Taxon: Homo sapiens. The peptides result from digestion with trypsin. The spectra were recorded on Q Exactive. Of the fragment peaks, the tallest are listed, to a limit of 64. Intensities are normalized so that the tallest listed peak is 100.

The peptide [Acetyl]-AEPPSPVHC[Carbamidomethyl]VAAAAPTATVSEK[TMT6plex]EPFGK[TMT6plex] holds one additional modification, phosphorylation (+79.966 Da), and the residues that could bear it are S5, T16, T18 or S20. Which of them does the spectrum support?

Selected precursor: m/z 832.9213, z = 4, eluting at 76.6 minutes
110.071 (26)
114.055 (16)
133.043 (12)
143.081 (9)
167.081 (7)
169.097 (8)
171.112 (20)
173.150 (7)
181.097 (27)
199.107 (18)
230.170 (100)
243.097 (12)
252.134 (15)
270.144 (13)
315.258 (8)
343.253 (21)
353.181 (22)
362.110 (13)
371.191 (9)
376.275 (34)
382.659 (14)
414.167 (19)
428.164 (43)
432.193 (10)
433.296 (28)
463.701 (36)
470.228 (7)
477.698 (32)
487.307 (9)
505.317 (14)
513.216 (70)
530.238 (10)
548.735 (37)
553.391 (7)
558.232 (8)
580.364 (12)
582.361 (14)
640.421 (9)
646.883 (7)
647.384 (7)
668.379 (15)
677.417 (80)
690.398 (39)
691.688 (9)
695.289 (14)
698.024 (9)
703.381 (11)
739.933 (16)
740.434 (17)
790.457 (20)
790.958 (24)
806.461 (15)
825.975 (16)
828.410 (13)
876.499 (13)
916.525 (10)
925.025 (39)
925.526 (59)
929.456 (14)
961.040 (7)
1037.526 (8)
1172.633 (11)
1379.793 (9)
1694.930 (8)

Result: site S5, [Acetyl]-AEPPS[Phospho]PVHC[Carbamidomethyl]VAAAAPTATVSEK[TMT6plex]EPFGK[TMT6plex]. A modification at S5 accounts for y12++ at 876.499 and y13++ at 925.025, whereas one at T16 does not. When tested against y10++ at 790.457, y11++ at 825.975 and y13++ at 925.025, the placement at S5 holds and the placement at T18 does not. A modification at S5 accounts for y8++ at 690.398, y10++ at 790.457 and y13++ at 925.025, whereas one at S20 does not.

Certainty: 99%
Explained peaks:
  110.071 Imm-H
  114.055 b1+
  133.043 Imm-C(cam)
  230.170 tag ion
  243.097 b2+
  252.134 APT-H2O internal
  270.144 APT internal
  362.110 PPS[Phospho] internal
  371.191 PTAT internal
  376.275 y1+
  433.296 y2+
  558.232 PPS[Phospho]PV internal
  580.364 y3+
  582.361 y6++
  646.883 y7++
  647.384 y7++ 13C
  677.417 y4+
  690.398 y8++
  695.289 PPS[Phospho]PVH internal
  703.381 SEK[TMT6plex]E internal
  739.933 y9++
  740.434 y9++ 13C
  790.457 y10++
  790.958 y10++ 13C
  806.461 y5+
  825.975 y11++
  828.410 precursor-H2O++++
  876.499 y12++
  925.025 y13++
  925.526 y13++ 13C
  1379.793 y8+